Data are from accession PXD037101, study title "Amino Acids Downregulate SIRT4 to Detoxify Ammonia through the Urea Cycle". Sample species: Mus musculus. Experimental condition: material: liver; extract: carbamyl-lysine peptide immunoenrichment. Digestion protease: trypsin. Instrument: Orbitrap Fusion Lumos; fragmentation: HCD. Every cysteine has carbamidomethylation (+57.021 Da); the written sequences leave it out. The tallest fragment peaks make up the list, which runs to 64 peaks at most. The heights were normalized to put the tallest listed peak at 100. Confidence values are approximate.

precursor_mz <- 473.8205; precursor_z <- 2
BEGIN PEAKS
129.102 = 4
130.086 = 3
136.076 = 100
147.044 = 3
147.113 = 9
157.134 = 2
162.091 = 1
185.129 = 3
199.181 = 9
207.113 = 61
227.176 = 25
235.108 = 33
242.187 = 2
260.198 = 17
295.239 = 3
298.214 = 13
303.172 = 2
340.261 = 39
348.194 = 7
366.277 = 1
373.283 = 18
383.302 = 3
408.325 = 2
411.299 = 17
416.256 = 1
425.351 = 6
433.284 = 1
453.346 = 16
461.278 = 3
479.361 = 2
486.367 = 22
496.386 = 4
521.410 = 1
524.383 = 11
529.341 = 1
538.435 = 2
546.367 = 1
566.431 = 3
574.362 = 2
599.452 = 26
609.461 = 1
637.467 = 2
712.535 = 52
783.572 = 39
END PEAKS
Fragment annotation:
mz,ion
147.113,y1
260.198,y2
373.283,y3
486.367,y4
599.452,y5
712.535,y6
783.572,y7
235.108,b2
348.194,b3
461.278,b4
574.362,b5
129.102,y1-H2O
130.086,y1-NH3
242.187,y2-H2O
207.113,a2
433.284,a4
546.367,a5
157.134,int. AI-CO
185.129,int. AI
199.181,int. IL-CO
227.176,int. IL
298.214,int. AIL
340.261,int. ILL
411.299,int. AILL
453.346,int. ILLL
136.076,imm(Y)
Rank 1: YAILLLLK (50%); else YALLLLLK (50%)
Mass alone cannot separate the I and L versions.